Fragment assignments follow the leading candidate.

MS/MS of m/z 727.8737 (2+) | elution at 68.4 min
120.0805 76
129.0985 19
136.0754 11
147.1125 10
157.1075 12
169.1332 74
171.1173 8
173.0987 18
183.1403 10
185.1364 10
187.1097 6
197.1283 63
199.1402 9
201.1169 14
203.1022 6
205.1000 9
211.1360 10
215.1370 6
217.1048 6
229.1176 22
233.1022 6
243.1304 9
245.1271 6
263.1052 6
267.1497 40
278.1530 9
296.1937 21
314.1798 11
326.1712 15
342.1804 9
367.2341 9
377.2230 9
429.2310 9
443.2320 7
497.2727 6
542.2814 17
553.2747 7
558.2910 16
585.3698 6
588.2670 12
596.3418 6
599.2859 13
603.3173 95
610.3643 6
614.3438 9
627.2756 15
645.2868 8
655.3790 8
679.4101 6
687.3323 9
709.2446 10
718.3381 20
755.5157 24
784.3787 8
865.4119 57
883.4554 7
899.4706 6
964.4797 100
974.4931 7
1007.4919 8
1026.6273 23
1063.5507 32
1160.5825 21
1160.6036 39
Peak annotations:
| m/z | ion |
|---|---|
| 120.0805 | F immonium |
| 147.1125 | y1 |
| 169.1332 | internal PV-CO |
| 197.1283 | internal PV |
| 229.1176 | internal EV |
| 245.1271 | internal FP |
| 267.1497 | a2 |
| 278.1530 | y2 |
| 326.1712 | internal PEV |
| 377.2230 | y3 |
| 558.2910 | internal PVVFD |
| 603.3173 | y5 |
| 718.3381 | y6 |
| 865.4119 | y7 |
| 964.4797 | y8 |
| 1063.5507 | y9 |
| 1160.6036 | y10 |
Assignment: FFPVVFDPEVMK, very high
Modifications: none
Elemental formula: C72H103N13O17S
Mass error: +0.9 ppm

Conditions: Proteolysis was carried out with trypsin.